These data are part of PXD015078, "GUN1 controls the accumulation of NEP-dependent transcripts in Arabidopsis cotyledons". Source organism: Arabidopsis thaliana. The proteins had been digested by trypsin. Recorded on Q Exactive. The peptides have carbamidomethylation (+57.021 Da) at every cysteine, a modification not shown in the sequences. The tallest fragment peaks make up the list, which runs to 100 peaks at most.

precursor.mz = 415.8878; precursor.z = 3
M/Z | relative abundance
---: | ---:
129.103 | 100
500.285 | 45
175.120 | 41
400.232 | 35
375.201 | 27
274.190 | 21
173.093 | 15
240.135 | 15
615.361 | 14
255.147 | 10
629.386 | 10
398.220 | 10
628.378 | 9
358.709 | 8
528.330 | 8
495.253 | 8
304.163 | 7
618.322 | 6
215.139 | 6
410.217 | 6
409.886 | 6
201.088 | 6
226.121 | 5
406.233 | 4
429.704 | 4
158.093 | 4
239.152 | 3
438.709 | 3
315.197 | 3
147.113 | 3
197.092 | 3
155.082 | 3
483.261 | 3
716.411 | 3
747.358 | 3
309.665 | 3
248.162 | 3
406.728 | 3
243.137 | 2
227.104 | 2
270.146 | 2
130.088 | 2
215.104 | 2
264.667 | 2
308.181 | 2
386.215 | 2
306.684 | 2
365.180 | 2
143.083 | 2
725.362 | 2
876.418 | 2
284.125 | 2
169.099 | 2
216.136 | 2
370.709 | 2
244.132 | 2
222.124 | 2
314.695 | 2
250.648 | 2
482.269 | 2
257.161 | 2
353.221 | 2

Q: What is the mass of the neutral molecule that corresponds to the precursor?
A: 1244.642 Da, calculated as (m/z − 1.00728) × 3.

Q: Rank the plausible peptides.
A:
- QKLEEDKAER | 0.99

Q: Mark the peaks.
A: 158.093: y1-NH3; 175.120: y1; 239.152: b2-H2O; 240.135: b2-NH3; 257.161: b2; 304.163: y2; 309.665: y5(2+); 353.221: b3-NH3; 365.180: y6-H2O(2+); 375.201: y3; 409.886: parent-H2O(3+); 410.217: parent-NH3(3+); 429.704: y7-H2O(2+); 438.709: y7(2+); 482.269: b4-NH3; 495.253: y8(2+); 618.322: y5; 747.358: y6; 876.418: y7

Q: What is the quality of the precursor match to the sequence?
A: By calculation the m/z is 415.8860, which means an error of +4.4 ppm.